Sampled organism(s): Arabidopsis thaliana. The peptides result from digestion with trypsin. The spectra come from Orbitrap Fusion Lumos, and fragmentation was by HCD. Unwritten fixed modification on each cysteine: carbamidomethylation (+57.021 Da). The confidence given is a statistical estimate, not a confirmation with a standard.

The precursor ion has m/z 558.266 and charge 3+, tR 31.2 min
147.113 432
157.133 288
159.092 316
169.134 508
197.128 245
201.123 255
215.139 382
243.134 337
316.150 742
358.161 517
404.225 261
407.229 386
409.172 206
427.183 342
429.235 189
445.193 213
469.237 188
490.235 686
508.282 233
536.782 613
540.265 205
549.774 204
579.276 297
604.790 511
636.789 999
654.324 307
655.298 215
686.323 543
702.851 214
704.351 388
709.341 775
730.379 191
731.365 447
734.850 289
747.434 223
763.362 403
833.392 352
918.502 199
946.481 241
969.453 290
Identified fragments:
m/z 147.113: y1+ +K
m/z 579.276: y10++
m/z 636.789: y11++ +D
m/z 686.323: y12++ +V
m/z 734.850: y13++ +P
m/z 490.235: y13+++
m/z 763.362: y14++ +G
m/z 604.790: y11-CH4SO++
m/z 654.324: y12-CH4SO++
m/z 702.851: y13-CH4SO++
m/z 731.365: y14-CH4SO++
m/z 316.150: internal-VDT
Candidate: FGPVDTSRPGMFSM[Oxidation]K
Match confidence: possible
Competing matches: FGPVDTSRPGM[Oxidation]FSMK (possible)
Protein: Acyl-CoA-binding domain-containing protein 6 (ACBP6, P57752); Organism: Arabidopsis thaliana; Observed mass: 1671.776 Da